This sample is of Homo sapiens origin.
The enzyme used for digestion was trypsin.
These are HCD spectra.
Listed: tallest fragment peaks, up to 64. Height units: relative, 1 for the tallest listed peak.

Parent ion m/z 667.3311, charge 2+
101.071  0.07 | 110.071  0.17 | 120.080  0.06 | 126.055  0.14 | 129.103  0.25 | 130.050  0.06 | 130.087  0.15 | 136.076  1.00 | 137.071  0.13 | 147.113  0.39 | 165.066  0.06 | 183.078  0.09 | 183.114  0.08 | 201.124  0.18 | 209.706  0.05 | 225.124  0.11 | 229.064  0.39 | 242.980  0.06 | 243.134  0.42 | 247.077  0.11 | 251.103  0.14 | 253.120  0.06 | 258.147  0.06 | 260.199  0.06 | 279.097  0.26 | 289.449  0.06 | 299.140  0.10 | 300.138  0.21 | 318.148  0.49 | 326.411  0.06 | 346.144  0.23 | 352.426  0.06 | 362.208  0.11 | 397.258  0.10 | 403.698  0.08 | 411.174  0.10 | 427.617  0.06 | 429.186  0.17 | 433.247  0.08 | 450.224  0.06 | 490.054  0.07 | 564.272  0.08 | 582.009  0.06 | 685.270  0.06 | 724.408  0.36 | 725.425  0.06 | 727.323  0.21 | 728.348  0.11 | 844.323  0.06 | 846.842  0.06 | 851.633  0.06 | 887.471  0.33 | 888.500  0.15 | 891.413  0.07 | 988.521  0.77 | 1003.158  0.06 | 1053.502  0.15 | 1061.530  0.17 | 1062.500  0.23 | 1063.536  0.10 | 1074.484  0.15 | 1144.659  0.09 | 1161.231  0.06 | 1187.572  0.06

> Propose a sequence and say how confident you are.
[Acetyl]-M[Oxidation]GVTYGAQAHLK
ID confidence: 0.99

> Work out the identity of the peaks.
101.071 is immonium Q | 110.071 is immonium H | 129.103 is y1-H2O | 130.087 is y1-NH3 | 136.076 is immonium Y | 147.113 is y1 | 183.078 is b2-CH4SO | 183.114 is internal VT-H2O | 201.124 is internal VT | 229.064 is b2-H2O | 247.077 is b2 | 258.147 is internal GVT | 260.199 is y2 | 318.148 is a3 | 346.144 is b3 | 397.258 is y3 | 429.186 is b4-H2O | 724.408 is y7 | 887.471 is y8 | 988.521 is y9 | 1074.484 is b10 | 1187.572 is b11

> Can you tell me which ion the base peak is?
The peak at m/z 136.076 is assigned to immonium Y, which represents the immonium ion of tyrosine.

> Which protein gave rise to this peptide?
Sarcosine dehydrogenase, mitochondrial (SARDH, Q9UL12), residues 893 to 904.

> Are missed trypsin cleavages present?
No missed sites.

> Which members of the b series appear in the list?
b2, b3, b10 and b11.